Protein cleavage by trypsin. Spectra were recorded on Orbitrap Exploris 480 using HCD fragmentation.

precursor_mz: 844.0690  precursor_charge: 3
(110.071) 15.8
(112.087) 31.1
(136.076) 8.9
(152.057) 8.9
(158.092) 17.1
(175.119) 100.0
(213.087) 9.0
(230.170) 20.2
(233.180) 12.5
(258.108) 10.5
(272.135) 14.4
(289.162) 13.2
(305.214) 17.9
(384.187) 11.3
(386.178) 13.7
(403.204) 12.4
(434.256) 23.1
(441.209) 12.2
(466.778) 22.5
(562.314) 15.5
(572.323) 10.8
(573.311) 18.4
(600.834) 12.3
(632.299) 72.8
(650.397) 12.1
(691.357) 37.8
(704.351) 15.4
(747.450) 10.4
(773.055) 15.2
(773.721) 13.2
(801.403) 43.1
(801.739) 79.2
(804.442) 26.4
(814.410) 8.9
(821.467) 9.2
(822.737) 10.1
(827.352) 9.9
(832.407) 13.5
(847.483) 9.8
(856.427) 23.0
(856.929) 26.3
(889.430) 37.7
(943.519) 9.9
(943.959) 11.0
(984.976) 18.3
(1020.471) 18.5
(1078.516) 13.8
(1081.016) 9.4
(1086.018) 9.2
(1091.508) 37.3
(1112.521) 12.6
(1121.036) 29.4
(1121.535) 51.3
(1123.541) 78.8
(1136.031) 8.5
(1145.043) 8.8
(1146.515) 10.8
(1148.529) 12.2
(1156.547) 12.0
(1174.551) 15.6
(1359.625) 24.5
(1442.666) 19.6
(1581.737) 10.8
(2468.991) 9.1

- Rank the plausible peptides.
  [+304.2071]-EQEIRM[+15.9949]GQM[+15.9949]AMGGAMGINNR - 0.99

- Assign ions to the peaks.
  112.087 R-17 immonium; 158.092 y1-17; 175.119 y1; 272.135 y2-17; 289.162 y2; 305.214 cleaved tag; 386.178 y3-17; 403.204 y3; 434.256 b1; 562.314 b2; 573.311 y5; 691.357 b3; 704.351 y6; 804.442 b4; 822.737 parent-64(3+); 832.407 y8; 889.430 y9; 943.519 b5-17; 1020.471 y10; 1091.508 y11; 1112.521 b18-18(2+); 1174.551 y12-64; 1359.625 y14-64

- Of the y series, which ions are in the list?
  y1, y2, y3, y5, y6, y8, y9, y10 and y11.

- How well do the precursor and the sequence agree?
  Calculated m/z 844.0700 implies an error of -1.2 ppm.

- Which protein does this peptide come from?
  Non-POU domain-containing octamer-binding protein (NONO, Q15233), residues 379 to 398.